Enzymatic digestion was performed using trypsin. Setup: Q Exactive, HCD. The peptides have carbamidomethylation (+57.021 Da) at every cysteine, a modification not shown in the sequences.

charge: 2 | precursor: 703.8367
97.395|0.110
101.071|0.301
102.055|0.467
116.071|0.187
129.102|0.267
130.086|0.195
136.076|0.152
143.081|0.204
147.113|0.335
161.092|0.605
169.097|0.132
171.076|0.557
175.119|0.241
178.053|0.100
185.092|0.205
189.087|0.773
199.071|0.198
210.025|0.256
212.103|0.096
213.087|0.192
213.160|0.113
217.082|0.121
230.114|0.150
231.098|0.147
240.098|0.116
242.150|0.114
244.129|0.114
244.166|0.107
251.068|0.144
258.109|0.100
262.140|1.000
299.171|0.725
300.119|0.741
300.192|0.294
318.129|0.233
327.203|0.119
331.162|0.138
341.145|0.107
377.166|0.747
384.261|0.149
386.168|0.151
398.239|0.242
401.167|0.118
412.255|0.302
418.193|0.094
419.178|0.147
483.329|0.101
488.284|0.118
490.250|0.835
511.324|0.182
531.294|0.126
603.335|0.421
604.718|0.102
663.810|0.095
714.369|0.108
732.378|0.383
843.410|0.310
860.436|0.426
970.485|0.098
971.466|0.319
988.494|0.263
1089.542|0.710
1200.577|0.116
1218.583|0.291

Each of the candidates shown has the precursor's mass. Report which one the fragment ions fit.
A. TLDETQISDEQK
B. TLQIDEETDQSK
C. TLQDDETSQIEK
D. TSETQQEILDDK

Candidate D: TSETQQEILDDK.

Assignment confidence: confident
Peak annotations: 101.071 is Q immonium; 102.055 is E immonium; 129.102 is y1-H2O+; 130.086 is y1-NH3+; 147.113 is y1+; 161.092 is a2+; 171.076 is b2-H2O+; 189.087 is b2+; 199.071 is int SE-H2O; 212.103 is int TQ-H2O; 213.087 is int ET-H2O; 217.082 is int SE; 230.114 is int TQ; 231.098 is int ET; 240.098 is int QE-H2O; 244.129 is y2-H2O+; 258.109 is int QE; 262.140 is y2+; 300.119 is b3-H2O+; 318.129 is b3+; 377.166 is y3+; 386.168 is int QQE; 401.167 is b4-H2O+; 419.178 is b4+; 490.250 is y4+; 603.335 is y5+; 714.369 is y6-H2O+; 732.378 is y6+; 843.410 is y7-NH3+; 860.436 is y7+; 970.485 is y8-H2O+; 971.466 is y8-NH3+; 988.494 is y8+; 1089.542 is y9+; 1200.577 is y10-H2O+; 1218.583 is y10+